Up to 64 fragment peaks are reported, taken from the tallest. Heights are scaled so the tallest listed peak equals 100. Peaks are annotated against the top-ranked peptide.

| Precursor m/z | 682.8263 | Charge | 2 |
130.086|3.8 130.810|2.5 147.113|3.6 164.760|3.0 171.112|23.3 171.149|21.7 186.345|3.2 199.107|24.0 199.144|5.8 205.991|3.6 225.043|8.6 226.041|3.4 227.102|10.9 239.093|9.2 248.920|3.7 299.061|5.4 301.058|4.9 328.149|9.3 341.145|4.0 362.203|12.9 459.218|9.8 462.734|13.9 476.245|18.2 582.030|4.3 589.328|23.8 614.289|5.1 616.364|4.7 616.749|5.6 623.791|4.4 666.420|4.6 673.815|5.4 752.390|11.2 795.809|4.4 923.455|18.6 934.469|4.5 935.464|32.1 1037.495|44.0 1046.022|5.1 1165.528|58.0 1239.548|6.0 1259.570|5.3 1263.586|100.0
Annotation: y(1)-NH3+ (130.086), y(1)+ (147.113), a(2)+ (171.112), b(2)+ (199.107), internal PE (227.102), b(3)+ (328.149), internal PEN (341.145), y(4)+ (362.203), y(5)-NH3+ (459.218), y(5)+ (476.245), y(6)+ (589.328), y(12)-NH3++ (623.791), prec-H2O++ (673.815), y(7)+ (752.390), y(9)+ (923.455), y(10)+ (1037.495), y(12)+ (1263.586)
Rank 1: TPENGNYLNGGTK
Match confidence: 99%
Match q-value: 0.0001
Observed mass: 1363.638 Da

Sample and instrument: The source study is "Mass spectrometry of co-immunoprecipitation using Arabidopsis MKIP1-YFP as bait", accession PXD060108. Sampled organism(s): Arabidopsis thaliana. Conditions of this sample: strain: Col-0; extract: anti-YFP co-immunoprecipitate. Enzyme used for proteolysis: trypsin. The measurements were made on Q Exactive. Multiply charged fragments may be listed at their singly charged m/z, since the data were charge-deconvoluted.